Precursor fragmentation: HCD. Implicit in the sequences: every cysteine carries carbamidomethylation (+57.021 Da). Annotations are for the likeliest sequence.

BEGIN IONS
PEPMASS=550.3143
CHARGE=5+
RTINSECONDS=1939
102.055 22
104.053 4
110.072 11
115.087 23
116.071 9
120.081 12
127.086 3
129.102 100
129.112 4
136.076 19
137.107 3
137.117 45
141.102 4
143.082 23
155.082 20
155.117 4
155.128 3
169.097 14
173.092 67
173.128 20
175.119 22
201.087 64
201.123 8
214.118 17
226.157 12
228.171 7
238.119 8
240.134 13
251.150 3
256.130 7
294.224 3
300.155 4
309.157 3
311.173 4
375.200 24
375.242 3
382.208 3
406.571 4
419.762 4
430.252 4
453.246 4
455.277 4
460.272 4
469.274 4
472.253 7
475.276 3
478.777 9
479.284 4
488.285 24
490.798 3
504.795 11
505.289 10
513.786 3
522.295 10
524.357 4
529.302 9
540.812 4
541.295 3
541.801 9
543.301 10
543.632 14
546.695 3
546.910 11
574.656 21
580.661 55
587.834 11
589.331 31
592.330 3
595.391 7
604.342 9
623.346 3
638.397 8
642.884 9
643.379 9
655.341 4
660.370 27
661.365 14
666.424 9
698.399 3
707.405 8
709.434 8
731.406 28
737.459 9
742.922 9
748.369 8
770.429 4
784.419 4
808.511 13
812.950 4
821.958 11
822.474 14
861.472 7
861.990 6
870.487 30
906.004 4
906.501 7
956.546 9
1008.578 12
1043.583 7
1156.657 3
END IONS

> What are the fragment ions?
y1 +R	175.119
y3 +AE	375.200
y4 +L	488.285
y5 +T	589.331
y6 +A	660.370
y7 +A	731.406
y8++ +K	430.252
y9 +P	956.546
y9++	478.777
y10 +S	1043.583
y10++	522.295
y11 +L	1156.657
y12++ +K	642.884
y13++ +E	707.405
y14++ +A	742.922
y15+++ +T	529.302
y16++ +G	821.958
y17++ +P	870.487
y17+++	580.661
y18++ +A	906.004
y18+++	604.342
b2 +AE	201.087
b3 +V	300.155
b10++	469.274
b11 +A	1008.578
b11++	504.795
y10-NH3++	513.786
y13-H2O++	698.399
y16-H2O++	812.950
y17-H2O++	861.472
b10-H2O++	460.272
b14-H2O++	623.346
a2	173.092
prec-NH3^5	546.910
int. AA-CO	115.087
int. PG-CO	127.086
int. PA-CO	141.102
int. AA	143.082
int. PG	155.082
int. PA	169.097
int. LS-CO	173.128
int. LS	201.123
int. AAA	214.118
int. KP	226.157
int. VK	228.171
int. PGT-H2O	238.119
int. PAA	240.134
int. PGT	256.130
int. PAAA	311.173
int. PAAAA	382.208
int. PAAAAA	453.246
imm(E)	102.055
imm(R)	129.112
y18++ M+1	906.501

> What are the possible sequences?
AEVKKPAAAAAPGTAEKLSPKAATLAER
How sure: 99%
Alternatives: none

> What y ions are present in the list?
y1, y3, y4, y5, y6, y7, y8, y9, y10, y11, y12, y13, y14, y15, y16, y17 and y18.